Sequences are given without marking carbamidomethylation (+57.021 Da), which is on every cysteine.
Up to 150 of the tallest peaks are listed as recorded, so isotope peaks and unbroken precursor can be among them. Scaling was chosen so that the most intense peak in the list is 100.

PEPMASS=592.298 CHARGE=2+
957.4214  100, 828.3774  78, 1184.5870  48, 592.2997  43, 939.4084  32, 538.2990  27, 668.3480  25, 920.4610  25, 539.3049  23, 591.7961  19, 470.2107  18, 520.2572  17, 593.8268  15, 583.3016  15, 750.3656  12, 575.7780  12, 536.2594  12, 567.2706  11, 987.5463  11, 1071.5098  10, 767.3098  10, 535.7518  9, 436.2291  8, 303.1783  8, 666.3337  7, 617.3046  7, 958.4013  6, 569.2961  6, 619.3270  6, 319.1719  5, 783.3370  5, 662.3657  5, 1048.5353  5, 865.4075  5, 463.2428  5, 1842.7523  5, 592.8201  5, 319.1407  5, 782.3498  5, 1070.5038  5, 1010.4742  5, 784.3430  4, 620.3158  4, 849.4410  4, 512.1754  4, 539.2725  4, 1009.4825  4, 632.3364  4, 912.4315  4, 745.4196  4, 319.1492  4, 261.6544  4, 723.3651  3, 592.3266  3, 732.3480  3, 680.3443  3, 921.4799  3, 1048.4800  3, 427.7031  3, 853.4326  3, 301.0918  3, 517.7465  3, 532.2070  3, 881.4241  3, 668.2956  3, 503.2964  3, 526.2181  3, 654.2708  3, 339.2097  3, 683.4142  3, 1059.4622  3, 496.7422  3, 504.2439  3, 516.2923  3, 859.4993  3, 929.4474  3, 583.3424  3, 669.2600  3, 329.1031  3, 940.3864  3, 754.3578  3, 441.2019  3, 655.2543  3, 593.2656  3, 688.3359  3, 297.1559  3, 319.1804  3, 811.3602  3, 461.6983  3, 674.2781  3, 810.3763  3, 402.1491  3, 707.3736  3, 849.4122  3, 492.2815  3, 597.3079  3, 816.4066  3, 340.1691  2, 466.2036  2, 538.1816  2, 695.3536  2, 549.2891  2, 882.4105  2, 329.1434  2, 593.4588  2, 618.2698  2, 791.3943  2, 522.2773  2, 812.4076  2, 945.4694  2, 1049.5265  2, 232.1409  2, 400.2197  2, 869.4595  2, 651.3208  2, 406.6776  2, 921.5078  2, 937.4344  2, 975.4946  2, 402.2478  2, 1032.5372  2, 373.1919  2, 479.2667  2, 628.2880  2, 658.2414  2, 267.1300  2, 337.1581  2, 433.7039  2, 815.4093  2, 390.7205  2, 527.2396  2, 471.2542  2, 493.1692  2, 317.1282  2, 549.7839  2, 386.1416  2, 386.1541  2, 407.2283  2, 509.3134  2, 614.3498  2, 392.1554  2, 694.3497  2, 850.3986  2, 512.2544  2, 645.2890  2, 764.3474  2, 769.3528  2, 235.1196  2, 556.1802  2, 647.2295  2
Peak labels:
957.4214  y(7)
828.3774  y(6)
592.2997  p(2+)
939.4084  y(7)-H2O
668.3480  y(5)
470.2107  y(7)-H2O(2+)
535.7518  y(8)(2+)
303.1783  y(2)
782.3498  b(6)
1070.5038  y(8)
1009.4825  b(8)
532.2070  internal-LECE
881.4241  b(7)
940.3864  y(7)-NH3
754.3578  a(6)
811.3602  y(6)-NH3
810.3763  y(6)-H2O
522.2773  y(4)-NH3
651.3208  y(5)-NH3
402.2478  y(3)
527.2396  y(8)-NH3(2+)
645.2890  b(5)
764.3474  b(6)-H2O
556.1802  internal-ECEH
First choice: LLECEHVQR 99%
Formula: C49H82N16O16S
Monoisotopic mass: 1182.5815 Da
Cleavages seen: 8 of 8
Precursor neutral mass: 1182.581 Da

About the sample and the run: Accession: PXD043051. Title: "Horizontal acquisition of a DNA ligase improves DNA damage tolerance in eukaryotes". Organism of origin: Adineta vaga. Enzymatic digestion was performed using trypsin. Instrument of acquisition: timsTOF Pro.